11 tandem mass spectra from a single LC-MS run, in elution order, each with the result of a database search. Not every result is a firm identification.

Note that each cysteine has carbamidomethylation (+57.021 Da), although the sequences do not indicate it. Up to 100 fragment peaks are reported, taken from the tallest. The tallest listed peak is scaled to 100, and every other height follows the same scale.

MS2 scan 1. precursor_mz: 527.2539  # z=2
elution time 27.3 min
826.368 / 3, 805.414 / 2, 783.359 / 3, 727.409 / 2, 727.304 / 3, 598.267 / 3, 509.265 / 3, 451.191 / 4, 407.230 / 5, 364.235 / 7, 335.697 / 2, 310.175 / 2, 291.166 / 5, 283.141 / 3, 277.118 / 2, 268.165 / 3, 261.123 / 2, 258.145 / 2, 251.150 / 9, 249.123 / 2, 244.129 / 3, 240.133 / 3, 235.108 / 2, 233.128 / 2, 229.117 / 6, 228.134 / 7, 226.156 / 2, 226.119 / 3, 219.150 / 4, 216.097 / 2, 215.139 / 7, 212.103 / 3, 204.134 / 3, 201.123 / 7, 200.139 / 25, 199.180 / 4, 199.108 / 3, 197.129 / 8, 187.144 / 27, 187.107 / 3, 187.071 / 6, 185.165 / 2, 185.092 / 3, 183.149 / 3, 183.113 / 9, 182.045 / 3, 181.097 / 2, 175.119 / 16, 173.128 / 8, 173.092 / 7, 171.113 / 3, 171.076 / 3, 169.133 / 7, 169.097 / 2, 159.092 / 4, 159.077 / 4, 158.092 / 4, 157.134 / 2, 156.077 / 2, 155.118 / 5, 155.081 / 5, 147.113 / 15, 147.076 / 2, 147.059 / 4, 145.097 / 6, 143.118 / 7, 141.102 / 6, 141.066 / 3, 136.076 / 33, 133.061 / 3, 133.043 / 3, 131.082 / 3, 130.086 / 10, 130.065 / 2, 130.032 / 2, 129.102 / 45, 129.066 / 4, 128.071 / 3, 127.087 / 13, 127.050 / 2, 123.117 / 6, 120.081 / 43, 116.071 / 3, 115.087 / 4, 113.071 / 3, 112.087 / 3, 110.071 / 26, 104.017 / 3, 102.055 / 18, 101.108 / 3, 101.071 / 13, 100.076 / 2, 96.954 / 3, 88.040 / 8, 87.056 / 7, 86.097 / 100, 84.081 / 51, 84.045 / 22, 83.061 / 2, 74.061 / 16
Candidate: NLVEFCSGK
Confidence: 0.99
Measured neutral mass: 1052.493 Da
Annotation:
y1: 147.113
y2: 204.134
y3: 291.166
y4: 451.191
y5: 598.267
y6: 727.304
y7: 826.368
b2: 228.134
y1-H2O: 129.102
y1-NH3: 130.086
y2-NH3: 187.107
b3-NH3: 310.175
a1: 87.056
a2: 200.139
imm E-H2O: 84.045
imm K-NH3: 84.081
imm L/I: 86.097
imm K: 101.108
imm E: 102.055
imm F: 120.081
imm C(cam): 133.043

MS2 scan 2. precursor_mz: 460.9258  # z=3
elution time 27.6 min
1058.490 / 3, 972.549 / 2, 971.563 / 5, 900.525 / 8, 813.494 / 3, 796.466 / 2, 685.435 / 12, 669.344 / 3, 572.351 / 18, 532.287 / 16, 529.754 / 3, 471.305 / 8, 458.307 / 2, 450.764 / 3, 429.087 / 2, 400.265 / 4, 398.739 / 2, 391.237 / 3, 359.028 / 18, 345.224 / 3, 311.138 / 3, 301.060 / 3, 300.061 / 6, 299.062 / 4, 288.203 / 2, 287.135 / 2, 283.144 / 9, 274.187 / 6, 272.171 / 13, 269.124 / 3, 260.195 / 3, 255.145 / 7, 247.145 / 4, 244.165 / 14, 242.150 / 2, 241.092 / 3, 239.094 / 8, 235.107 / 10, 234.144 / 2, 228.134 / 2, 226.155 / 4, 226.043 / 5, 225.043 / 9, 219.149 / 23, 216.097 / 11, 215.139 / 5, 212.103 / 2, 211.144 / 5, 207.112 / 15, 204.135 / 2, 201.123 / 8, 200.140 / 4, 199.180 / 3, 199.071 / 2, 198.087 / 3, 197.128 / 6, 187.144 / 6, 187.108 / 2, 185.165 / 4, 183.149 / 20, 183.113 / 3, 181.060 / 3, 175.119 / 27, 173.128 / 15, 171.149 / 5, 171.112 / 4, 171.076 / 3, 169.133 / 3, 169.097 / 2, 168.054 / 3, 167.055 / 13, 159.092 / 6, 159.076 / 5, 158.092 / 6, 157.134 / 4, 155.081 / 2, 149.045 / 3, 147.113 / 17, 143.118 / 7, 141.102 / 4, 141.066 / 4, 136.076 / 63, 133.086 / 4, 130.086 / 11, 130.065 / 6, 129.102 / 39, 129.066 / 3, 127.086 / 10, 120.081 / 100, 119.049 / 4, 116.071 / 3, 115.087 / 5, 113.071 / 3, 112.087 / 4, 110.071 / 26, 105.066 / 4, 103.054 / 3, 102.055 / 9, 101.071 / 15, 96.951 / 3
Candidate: VFYASQLTAKPR
Confidence: 0.50
Not ruled out: VFYASQITAKPR, probability 0.50
Measured neutral mass: 1379.756 Da
Annotation for the first candidate:
y1: 175.119
y2: 272.171
y3: 400.265
y4: 471.305
y5: 572.351
y6: 685.435
y7: 813.494
y8: 900.525
y8²⁺: 450.764
y9: 971.563
b2: 247.145
y1-NH3: 158.092
y2-NH3: 255.145
y7-NH3: 796.466
y7-NH3²⁺: 398.739
a2: 219.149
int ASQ-H2O: 269.124
int ASQ: 287.135
imm Q: 101.071
imm R-NH3: 112.087
imm F: 120.081
imm Y: 136.076

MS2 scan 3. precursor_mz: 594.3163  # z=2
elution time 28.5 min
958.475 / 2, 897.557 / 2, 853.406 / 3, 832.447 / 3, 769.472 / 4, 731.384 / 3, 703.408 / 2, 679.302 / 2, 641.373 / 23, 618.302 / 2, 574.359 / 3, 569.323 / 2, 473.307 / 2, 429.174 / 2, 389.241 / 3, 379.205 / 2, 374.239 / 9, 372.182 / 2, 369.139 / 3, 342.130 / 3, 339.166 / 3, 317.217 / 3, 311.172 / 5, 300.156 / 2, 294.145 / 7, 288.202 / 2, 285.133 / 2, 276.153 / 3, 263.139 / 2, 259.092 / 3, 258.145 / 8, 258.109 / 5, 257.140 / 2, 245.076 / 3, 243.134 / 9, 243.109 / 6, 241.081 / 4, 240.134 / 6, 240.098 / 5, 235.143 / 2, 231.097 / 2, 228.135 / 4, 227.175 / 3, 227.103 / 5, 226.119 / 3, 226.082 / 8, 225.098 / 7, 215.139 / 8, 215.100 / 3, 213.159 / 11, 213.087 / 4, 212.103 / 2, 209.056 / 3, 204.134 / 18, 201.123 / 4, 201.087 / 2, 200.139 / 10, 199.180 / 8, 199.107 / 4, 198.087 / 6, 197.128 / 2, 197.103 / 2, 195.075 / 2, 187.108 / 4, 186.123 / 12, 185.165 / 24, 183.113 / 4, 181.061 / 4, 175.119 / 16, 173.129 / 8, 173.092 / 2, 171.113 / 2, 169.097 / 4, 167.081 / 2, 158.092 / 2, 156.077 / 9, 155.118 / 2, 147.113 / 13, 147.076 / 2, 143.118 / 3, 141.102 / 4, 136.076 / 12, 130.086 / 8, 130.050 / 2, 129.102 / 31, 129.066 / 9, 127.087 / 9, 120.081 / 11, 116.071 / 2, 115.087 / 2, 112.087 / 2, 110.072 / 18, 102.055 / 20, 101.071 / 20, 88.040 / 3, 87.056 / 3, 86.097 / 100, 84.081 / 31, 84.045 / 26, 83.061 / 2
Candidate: QNIEETVGIGK
Confidence: 0.99
Measured neutral mass: 1186.618 Da
Annotation:
y1: 147.113
y2: 204.134
y3: 317.217
y4: 374.239
y5: 473.307
y6: 574.359
y7: 703.408
y8: 832.447
b2: 243.109
y1-H2O: 129.102
y1-NH3: 130.086
y2-H2O: 186.123
y2-NH3: 187.108
b2-H2O: 225.098
b2-NH3: 226.082
b3-NH3: 339.166
b8-H2O: 853.406
a1: 101.071
int GIG: 228.135
int TVG-H2O: 240.134
int TVG: 258.145
imm E-H2O: 84.045
imm K-NH3: 84.081
imm L/I: 86.097
imm N: 87.056
imm E: 102.055

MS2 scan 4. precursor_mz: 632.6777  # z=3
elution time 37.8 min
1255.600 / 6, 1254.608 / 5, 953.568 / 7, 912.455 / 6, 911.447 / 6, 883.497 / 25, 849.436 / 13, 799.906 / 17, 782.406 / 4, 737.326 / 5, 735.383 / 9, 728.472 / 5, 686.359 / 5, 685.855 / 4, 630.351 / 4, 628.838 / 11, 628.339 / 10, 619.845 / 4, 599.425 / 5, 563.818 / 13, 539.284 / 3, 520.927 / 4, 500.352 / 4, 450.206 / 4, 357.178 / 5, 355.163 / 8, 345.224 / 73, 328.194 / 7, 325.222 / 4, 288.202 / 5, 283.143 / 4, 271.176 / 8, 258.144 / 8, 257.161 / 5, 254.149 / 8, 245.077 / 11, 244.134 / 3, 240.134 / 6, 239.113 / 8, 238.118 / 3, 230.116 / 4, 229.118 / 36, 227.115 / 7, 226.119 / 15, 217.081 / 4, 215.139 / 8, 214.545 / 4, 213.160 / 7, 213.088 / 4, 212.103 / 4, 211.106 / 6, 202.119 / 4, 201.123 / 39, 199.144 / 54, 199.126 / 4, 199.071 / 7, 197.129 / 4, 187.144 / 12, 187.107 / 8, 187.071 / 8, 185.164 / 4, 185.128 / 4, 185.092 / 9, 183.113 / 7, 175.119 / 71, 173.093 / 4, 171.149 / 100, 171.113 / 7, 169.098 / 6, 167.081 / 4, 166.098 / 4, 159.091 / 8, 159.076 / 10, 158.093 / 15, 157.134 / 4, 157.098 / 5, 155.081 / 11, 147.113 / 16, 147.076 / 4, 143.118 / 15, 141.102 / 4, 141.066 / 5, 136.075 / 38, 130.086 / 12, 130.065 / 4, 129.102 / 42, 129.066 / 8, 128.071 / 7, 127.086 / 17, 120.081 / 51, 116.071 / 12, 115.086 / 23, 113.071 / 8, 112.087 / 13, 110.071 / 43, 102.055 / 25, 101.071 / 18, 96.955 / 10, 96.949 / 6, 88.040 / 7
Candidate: VVVEVDESRPGVVADGLR
Confidence: 0.99
Measured neutral mass: 1895.011 Da
Annotation:
y1: 175.119
y2: 288.202
y3: 345.224
y6: 630.351
y9: 883.497
y11²⁺: 563.818
y12²⁺: 628.339
y13²⁺: 685.855
y14²⁺: 735.383
y15²⁺: 799.906
y16²⁺: 849.436
b2: 199.144
y1-NH3: 158.093
y2-NH3: 271.176
y3-NH3: 328.194
a2: 171.149
int PGV: 254.149
int ADGL: 357.178
int PGVVAD: 539.284
imm D: 88.040
imm E: 102.055
imm R-NH3: 112.087
y12²⁺ 13C: 628.838
y13²⁺ 13C: 686.359

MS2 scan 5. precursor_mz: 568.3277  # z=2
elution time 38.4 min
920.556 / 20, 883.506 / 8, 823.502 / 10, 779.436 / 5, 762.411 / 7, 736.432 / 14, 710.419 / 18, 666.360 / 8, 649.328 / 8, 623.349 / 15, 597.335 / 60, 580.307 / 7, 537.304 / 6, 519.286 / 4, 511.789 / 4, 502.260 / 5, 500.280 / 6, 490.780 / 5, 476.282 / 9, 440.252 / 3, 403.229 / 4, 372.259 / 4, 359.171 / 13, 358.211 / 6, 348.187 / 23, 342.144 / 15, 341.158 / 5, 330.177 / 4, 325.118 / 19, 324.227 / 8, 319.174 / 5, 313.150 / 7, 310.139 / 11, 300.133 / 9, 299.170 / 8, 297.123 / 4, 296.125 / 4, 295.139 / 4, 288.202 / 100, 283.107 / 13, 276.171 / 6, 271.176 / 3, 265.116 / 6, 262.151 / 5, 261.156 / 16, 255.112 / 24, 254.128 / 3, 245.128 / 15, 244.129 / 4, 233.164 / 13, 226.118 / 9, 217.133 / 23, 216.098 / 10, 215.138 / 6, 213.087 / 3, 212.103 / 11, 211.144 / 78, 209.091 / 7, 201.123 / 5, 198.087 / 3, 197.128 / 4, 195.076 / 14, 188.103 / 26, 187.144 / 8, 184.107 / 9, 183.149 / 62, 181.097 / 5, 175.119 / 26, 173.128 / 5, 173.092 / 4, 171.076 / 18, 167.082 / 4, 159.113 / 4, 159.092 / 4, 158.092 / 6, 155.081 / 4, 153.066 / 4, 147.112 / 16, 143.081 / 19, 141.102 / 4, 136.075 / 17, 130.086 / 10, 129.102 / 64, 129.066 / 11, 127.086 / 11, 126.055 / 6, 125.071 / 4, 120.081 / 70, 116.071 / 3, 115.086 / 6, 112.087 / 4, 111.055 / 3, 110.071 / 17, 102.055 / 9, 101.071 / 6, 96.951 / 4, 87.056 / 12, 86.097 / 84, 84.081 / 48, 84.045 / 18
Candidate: NTPLLPPDIR
Confidence: 0.99
Measured neutral mass: 1134.641 Da
Annotation:
y1: 175.119
y2: 288.202
y3: 403.229
y4: 500.280
y5: 597.335
y5²⁺: 299.170
y6: 710.419
y7: 823.502
y8: 920.556
b2: 216.098
b3: 313.150
y1-NH3: 158.092
y2-NH3: 271.176
y5-NH3: 580.307
b2-H2O: 198.087
b3-H2O: 295.139
b3-NH3: 296.125
a1: 87.056
a2: 188.103
int PPD: 310.139
int PLL: 324.227
imm L/I: 86.097
imm R-NH3: 112.087

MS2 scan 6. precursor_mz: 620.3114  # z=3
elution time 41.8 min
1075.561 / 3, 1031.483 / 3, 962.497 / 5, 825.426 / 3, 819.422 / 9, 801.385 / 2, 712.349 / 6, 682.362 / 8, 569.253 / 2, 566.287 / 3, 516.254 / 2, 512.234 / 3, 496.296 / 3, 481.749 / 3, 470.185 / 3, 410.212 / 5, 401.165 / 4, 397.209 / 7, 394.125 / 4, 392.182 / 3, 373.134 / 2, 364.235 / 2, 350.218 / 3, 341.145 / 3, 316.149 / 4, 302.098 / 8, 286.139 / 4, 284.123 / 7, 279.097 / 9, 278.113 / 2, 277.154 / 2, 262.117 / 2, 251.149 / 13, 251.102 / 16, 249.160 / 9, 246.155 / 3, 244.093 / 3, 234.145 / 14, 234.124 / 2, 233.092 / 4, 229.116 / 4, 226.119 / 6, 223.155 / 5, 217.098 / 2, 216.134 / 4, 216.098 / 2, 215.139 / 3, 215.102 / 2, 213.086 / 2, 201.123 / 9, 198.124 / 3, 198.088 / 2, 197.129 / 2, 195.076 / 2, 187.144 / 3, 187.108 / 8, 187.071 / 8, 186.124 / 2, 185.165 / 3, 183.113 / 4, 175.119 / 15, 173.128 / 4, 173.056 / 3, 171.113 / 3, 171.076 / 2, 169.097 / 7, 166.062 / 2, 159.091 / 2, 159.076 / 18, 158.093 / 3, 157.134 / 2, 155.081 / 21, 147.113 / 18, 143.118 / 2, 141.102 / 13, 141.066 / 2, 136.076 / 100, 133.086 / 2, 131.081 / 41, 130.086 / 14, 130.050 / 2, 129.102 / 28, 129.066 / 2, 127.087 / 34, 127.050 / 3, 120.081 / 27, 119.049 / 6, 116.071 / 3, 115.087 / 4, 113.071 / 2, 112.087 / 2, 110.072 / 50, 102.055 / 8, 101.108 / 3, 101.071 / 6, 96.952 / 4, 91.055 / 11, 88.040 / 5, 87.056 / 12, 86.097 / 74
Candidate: SAGPADGEVIHLTVDYSK
Confidence: 0.99
Measured neutral mass: 1857.912 Da
Annotation:
y1: 147.113
y2: 234.145
y3: 397.209
y4: 512.234
y6: 712.349
y7: 825.426
y8: 962.497
y8²⁺: 481.749
b2: 159.076
b3: 216.098
y1-H2O: 129.102
y1-NH3: 130.086
y2-H2O: 216.134
b2-H2O: 141.066
b3-H2O: 198.088
a2: 131.081
int AG-CO: 101.071
int GP-CO: 127.087
int AG: 129.066
int PA-CO: 141.102
int GP: 155.081
int PA: 169.097
int DG: 173.056
int TV-CO: 173.128
int TV-H2O: 183.113
int AD: 187.071
int VD-CO: 187.108
int LT-CO: 187.144
int LT-H2O: 197.129
int TV: 201.123
int VD: 215.102
int LT: 215.139
int IH-CO: 223.155
int AGP: 226.119
int EV: 229.116
int YS-H2O: 233.092
int ADG: 244.093
int YS: 251.102
int IH: 251.149
int DY: 279.097
int PAD: 284.123
int GEV: 286.139
int DGE: 302.098
int TVD: 316.149
int GPAD: 341.145
int VIH: 350.218
int IHL: 364.235
int ADGE: 373.134
int DGEV: 401.165
int PADGE: 470.185
int PADGEV: 569.253
imm L/I: 86.097
imm D: 88.040
imm K: 101.108
imm E: 102.055
imm H: 110.072
imm Y: 136.076

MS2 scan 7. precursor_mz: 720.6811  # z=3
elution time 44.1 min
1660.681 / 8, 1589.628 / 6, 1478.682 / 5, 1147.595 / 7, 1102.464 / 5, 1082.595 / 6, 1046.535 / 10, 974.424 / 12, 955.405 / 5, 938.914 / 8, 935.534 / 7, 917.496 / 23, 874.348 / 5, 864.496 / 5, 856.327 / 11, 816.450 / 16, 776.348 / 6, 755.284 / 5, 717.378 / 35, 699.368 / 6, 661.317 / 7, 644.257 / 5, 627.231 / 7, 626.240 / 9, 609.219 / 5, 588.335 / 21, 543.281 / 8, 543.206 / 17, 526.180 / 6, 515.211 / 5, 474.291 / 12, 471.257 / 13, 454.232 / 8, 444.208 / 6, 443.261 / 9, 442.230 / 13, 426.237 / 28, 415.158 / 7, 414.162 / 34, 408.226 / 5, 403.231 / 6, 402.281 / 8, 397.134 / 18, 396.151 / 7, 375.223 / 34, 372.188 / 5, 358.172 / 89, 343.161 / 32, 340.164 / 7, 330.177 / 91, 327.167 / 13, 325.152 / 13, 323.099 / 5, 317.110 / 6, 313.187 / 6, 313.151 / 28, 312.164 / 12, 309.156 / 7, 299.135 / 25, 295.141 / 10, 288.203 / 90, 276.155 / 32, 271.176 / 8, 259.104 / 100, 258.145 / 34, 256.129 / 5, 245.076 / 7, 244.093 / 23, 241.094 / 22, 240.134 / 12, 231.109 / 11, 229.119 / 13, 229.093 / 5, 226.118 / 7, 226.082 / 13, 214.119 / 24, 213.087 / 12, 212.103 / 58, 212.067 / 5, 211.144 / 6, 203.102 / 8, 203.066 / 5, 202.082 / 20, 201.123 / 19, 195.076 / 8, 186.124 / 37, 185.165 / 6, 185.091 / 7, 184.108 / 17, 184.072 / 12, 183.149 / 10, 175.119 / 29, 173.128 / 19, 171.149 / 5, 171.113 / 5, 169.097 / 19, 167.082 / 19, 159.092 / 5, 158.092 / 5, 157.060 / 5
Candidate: GSNVIPNSDETETVENVVEK
Confidence: 0.99
Measured neutral mass: 2159.021 Da
Annotation:
y2: 276.155
y3: 375.223
y4: 474.291
y5: 588.335
y6: 717.378
y7: 816.450
y8: 917.496
y9: 1046.535
y13: 1478.682
b3: 259.104
b4: 358.172
b5: 471.257
y2-H2O: 258.145
y6-H2O: 699.368
b3-H2O: 241.094
b4-H2O: 340.164
b5-NH3: 454.232
a3: 231.109
a4: 330.177
a5: 443.261
int PNS: 299.135
int NVV: 313.187
int NSD: 317.110
int VEN-H2O: 325.152
int VEN: 343.161
int PNSD: 414.162
int VENV: 442.230
int TVEN: 444.208
int PNSDE: 543.206
int PNSDET: 644.257

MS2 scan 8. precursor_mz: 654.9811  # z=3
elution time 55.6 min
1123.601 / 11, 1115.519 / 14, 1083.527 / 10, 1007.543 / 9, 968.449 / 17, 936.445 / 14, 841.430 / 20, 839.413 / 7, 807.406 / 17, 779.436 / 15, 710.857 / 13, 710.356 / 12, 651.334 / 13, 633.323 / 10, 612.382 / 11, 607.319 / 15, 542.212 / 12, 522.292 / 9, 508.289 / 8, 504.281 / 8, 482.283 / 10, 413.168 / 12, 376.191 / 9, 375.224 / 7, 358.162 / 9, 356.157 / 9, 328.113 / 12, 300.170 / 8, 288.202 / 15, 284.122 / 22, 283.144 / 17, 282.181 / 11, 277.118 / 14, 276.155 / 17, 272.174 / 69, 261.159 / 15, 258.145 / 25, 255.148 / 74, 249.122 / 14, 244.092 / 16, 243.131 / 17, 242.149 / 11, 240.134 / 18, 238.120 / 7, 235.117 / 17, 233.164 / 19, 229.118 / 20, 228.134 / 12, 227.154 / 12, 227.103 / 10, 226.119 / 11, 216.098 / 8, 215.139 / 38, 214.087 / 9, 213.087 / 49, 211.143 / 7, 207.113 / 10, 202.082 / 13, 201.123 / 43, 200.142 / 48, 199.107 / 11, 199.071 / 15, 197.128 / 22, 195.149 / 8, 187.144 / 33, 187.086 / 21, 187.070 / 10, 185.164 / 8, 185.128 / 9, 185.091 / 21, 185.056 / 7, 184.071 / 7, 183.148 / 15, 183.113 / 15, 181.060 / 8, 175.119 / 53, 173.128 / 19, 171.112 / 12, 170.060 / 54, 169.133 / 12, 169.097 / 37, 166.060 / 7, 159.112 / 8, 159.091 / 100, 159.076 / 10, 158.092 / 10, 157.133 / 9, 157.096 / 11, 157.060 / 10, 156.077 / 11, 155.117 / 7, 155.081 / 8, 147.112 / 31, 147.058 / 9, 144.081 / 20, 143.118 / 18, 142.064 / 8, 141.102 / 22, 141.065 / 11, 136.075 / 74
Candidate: WLEDPDAEEVKEFVEK
Confidence: 0.99
Measured neutral mass: 1961.921 Da
Annotation:
y1: 147.112
y2: 276.155
y3: 375.224
y4: 522.292
y5: 651.334
y6: 779.436
y8: 1007.543
y12²⁺: 710.356
b2: 300.170
y2-H2O: 258.145
y4-H2O: 504.281
y5-H2O: 633.323
a2: 272.174
imm W: 159.091
y12²⁺ 13C: 710.857

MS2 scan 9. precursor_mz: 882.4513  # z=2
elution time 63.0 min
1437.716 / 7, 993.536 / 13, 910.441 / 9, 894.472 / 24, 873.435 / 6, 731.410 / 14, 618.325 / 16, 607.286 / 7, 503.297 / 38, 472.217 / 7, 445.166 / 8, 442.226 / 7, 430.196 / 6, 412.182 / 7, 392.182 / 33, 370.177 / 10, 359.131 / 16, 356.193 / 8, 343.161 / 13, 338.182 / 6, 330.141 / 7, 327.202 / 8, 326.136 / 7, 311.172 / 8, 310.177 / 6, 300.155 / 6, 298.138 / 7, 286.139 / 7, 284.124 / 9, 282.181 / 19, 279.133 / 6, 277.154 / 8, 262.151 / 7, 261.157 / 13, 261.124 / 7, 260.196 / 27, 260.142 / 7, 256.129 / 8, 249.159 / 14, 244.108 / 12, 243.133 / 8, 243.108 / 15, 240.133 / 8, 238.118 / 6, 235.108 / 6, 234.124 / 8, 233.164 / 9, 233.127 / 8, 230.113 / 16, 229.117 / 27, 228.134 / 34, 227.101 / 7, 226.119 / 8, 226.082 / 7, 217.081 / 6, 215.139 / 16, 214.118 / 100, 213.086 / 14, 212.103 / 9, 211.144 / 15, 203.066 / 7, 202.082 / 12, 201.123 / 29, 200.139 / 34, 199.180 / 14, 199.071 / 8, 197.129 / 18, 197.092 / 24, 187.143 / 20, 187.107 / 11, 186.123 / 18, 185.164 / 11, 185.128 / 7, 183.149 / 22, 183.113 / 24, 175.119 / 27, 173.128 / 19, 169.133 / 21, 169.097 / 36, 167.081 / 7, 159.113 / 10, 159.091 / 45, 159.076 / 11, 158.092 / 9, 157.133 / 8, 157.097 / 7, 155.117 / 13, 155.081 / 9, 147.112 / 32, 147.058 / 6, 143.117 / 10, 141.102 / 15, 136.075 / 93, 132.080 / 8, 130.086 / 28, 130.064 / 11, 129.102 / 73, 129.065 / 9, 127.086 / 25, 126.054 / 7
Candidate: VNLDSNQVYLDGWLK
Confidence: 0.99
Measured neutral mass: 1762.888 Da
Annotation:
y1: 147.112
y2: 260.196
y4: 503.297
y5: 618.325
y6: 731.410
y7: 894.472
y8: 993.536
y12: 1437.716
b2: 214.118
b3: 327.202
b4: 442.226
y1-H2O: 129.102
y1-NH3: 130.086
b2-NH3: 197.092
b3-NH3: 310.177
a2: 186.123
precursor-H2O²⁺: 873.435
int LDG: 286.139
int SNQ: 330.141
int NLD: 343.161
int DGW: 359.131
int YLD: 392.182
int DSNQ: 445.166
int LDGW: 472.217
imm Y: 136.075
imm W: 159.091

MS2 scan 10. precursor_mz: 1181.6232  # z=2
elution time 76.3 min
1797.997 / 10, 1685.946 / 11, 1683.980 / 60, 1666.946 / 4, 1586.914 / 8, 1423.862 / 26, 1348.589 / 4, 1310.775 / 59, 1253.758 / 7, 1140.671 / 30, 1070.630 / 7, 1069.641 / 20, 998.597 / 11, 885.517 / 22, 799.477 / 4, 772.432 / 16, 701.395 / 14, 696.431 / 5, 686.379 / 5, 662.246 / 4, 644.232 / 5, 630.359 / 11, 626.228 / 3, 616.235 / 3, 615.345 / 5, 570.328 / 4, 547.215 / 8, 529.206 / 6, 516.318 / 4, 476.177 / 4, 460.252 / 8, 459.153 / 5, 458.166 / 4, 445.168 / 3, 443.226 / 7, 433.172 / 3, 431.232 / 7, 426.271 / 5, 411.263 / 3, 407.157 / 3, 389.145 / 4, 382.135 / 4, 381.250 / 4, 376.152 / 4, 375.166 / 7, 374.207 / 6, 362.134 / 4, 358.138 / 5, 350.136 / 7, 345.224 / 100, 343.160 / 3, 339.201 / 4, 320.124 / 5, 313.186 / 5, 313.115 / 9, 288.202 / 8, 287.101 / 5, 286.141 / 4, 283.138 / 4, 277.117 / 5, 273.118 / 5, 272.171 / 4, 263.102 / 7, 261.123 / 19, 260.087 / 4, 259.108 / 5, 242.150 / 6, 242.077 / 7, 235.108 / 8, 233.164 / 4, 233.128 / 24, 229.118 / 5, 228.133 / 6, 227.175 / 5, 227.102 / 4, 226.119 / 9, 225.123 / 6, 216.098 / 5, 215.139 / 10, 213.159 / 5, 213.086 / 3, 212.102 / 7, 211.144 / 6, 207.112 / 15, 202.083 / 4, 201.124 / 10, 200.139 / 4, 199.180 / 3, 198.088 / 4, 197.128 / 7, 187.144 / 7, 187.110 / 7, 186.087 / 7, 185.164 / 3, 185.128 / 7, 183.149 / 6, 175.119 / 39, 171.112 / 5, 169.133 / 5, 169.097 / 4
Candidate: SFDGSANPYLGLAAILAAGIDGLR
Confidence: 0.50
Not ruled out: SFDGSANPYLGLAAIIAAGIDGLR, probability 0.50
Measured neutral mass: 2361.232 Da
Annotation for the first candidate:
y1: 175.119
y2: 288.202
y3: 345.224
y4: 460.252
y6: 630.359
y7: 701.395
y8: 772.432
y9: 885.517
y10: 998.597
y11: 1069.641
y12: 1140.671
y13: 1253.758
y14: 1310.775
y15: 1423.862
y16: 1586.914
y17: 1683.980
b2: 235.108
b3: 350.136
b4: 407.157
y4-NH3: 443.226
y17-NH3: 1666.946
b4-H2O: 389.145
b5-H2O: 476.177
b6-H2O: 547.215
b7-NH3: 662.246
a2: 207.112
int LG: 171.112
int LA: 185.128
int AN: 186.087
int GSA-H2O: 198.088
int IL-CO: 199.180
int ID-CO: 201.124
int NP: 212.102
int GSA: 216.098
int IL: 227.175
int ID: 229.118
int PY-CO: 233.128
int DGS-H2O: 242.077
int GLA: 242.150
int DGS: 260.087
int PY: 261.123
int FD: 263.102
int SAN: 273.118
int ANP: 283.138
int GID: 286.141
int GLAA: 313.186
int FDG: 320.124
int GIDG: 343.160
int PYL: 374.207
int NPY: 375.166
int PYLG: 431.232

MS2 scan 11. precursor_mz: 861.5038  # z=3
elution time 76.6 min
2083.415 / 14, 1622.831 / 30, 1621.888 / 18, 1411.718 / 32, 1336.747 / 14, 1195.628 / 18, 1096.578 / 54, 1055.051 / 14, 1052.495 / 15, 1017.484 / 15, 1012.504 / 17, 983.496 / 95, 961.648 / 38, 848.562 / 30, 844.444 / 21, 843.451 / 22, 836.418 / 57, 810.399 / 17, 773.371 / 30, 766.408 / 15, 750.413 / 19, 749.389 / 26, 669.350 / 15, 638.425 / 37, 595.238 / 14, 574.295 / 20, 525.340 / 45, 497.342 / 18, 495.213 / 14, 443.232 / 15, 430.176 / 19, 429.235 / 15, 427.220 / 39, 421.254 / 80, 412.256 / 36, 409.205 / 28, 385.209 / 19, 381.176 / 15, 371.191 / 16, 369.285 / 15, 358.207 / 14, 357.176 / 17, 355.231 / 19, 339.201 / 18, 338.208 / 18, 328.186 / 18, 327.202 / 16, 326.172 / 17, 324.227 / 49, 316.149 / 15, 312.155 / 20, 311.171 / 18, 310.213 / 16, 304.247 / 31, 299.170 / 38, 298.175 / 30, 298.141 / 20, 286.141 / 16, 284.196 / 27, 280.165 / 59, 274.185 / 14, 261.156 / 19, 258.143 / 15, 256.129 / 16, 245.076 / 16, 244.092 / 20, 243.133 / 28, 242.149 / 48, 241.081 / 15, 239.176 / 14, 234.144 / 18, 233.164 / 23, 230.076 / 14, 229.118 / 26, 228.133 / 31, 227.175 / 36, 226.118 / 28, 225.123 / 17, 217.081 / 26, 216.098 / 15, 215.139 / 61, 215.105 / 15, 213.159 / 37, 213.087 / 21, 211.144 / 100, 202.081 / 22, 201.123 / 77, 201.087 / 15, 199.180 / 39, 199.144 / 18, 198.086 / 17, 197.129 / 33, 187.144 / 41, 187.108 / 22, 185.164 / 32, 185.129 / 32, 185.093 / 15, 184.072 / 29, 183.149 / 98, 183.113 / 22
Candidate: LGIQLLPLLPISEVLFSNVDFVR
Confidence: 0.99
Measured neutral mass: 2581.490 Da
Annotation:
y2: 274.185
y3: 421.254
y6: 749.389
y7: 836.418
y8: 983.496
y9: 1096.578
y10: 1195.628
y12: 1411.718
y14: 1621.888
b3: 284.196
b4: 412.256
b5: 525.340
b6: 638.425
b8: 848.562
b9: 961.648
a5: 497.342
int PIS-H2O: 280.165
int SEV-H2O: 298.141
int PIS: 298.175
int GIQ: 299.170
int SEV: 316.149
int LLP: 324.227
int IQL: 355.231
int PISE: 427.220
int ISEV: 429.235

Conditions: Protein digestion was performed with trypsin. MS/MS fragmentation: HCD.